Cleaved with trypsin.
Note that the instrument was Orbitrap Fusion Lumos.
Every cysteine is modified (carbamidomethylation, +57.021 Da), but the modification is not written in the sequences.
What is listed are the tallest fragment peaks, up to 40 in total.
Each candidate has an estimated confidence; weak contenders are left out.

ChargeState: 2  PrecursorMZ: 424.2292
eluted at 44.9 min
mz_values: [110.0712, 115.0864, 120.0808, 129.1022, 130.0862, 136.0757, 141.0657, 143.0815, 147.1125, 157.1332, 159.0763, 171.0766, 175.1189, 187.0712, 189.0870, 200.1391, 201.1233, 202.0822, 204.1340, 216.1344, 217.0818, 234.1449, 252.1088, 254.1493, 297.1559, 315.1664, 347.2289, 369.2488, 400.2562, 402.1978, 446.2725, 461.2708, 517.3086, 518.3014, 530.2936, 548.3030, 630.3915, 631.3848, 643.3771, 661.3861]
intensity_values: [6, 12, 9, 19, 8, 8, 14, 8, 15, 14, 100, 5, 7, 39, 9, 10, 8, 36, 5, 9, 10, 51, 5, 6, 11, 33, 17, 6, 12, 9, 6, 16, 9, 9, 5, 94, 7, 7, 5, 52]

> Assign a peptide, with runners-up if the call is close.
1) DALSNISK (confidence 99%)

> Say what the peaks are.
147.1125  y1
234.1449  y2
347.2289  y3
461.2708  y4
548.3030  y5
661.3861  y6
187.0712  b2
129.1022  y1-H2O
130.0862  y1-NH3
216.1344  y2-H2O
530.2936  y5-H2O
643.3771  y6-H2O
159.0763  a2
201.1233  int(LS)
202.0822  int(SN)
297.1559  int(LSN-H2O)
315.1664  int(LSN)
402.1978  int(SNIS)

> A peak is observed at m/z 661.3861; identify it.
The peak at m/z 661.3861 is the ion y6, which here means the last 6 residues (LSNISK), charge 1+.